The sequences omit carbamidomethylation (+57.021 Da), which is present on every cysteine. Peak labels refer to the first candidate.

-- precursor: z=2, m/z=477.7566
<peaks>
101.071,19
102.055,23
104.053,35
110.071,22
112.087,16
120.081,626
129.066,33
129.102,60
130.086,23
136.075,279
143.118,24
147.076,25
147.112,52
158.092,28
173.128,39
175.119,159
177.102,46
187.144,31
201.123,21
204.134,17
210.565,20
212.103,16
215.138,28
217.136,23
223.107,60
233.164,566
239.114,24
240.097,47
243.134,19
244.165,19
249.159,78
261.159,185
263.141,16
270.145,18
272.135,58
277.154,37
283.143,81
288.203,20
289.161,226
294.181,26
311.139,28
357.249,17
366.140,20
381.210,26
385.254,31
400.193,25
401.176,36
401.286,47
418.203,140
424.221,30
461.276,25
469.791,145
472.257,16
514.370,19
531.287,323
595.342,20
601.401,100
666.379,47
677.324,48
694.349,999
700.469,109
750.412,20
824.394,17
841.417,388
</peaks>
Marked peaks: y1 +R (175.119) | y2 +N (289.161) | y3 +E (418.203) | y4 +L (531.287) | y5 +Y (694.349) | y6 +F (841.417) | b2 +IF (261.159) | b3 +Y (424.221) | y1-NH3 (158.092) | y2-NH3 (272.135) | y3-H2O (400.193) | y3-NH3 (401.176) | y5-NH3 (677.324) | y6-NH3 (824.394) | a2 (233.164) | internal LE-CO (215.138) | internal LE (243.134) | internal YL-CO (249.159) | internal YL (277.154) | internal FY-CO (283.143) | internal FY (311.139) | immonium E (102.055) | immonium R-NH3 (112.087) | immonium F (120.081) | immonium Y (136.075)
Putative peptide: IFYLENR [99%]
Mods: none
Chemical formula: C45H67N11O12
Monoisotopic mass: 953.4971 Da
Precursor error: +1.7 ppm
Explained intensity: 76%
Protein: Major antigen-like (LOC116302485, A0A6P8ILG1)
Location: 1973-1979
Measured neutral mass: 953.499 Da

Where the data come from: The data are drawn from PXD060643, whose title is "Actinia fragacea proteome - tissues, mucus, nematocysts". In terms of species, the sample is from Actinia fragacea. The sample: material: nematocysts; extract: SDT buffer protein extract, trypsin digest. Digestion was done with trypsin. Acquisition instrument: Q Exactive HF.